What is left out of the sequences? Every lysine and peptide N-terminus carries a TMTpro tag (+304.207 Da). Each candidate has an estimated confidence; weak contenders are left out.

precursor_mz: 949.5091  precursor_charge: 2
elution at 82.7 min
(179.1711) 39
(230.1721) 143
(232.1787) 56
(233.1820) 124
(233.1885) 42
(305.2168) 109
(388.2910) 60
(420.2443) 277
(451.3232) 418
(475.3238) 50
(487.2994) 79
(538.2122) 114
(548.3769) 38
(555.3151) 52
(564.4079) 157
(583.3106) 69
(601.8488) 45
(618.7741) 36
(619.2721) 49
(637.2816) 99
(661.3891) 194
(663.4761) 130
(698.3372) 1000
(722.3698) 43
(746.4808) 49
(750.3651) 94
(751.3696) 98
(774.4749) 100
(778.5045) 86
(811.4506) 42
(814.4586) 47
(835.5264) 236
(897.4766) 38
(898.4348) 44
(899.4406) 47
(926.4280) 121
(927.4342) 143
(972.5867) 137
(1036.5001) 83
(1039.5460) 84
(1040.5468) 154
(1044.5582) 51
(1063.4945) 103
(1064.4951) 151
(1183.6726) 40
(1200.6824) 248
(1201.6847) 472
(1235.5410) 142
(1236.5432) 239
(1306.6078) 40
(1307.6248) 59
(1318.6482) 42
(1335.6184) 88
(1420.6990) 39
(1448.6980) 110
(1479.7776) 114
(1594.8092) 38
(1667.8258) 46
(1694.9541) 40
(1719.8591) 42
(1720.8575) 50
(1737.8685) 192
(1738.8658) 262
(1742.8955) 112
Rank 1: DYDPMHGDVIK - 0.99
PTMs: only the fixed ones
Theoretical neutral mass: 1896.9901 Da
Mass error: +7.1 ppm
Share of listed intensity explained: 46%
From protein: Tyrosine-protein kinase Lyn (Lyn, P25911)
Residues: 171-181
Observed mass: 1897.004 Da
Marked peaks: 305.2168 is whole tag, 420.2443 is b_1, 451.3232 is y_1, 538.2122 is internal-PMHGD, 555.3151 is a_2, 564.4079 is y_2, 583.3106 is b_2, 637.2816 is internal-PMHGDV, 663.4761 is y_3, 698.3372 is b_3, 778.5045 is y_4, 835.5264 is y_5, 898.4348 is a_5, 899.4406 is a_5 13C, 926.4280 is b_5, 972.5867 is y_6, 1063.4945 is b_6, 1200.6824 is y_8, 1235.5410 is b_8

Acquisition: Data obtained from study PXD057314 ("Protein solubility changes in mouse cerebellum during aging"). Sampled organism(s): Mus musculus. Sample conditions: run type: fraction series; material: cerebellum; fraction: 54. Proteolysis was carried out with trypsin. The peptide ions were fragmented by HCD; the mass spectrometer was Orbitrap Exploris 480.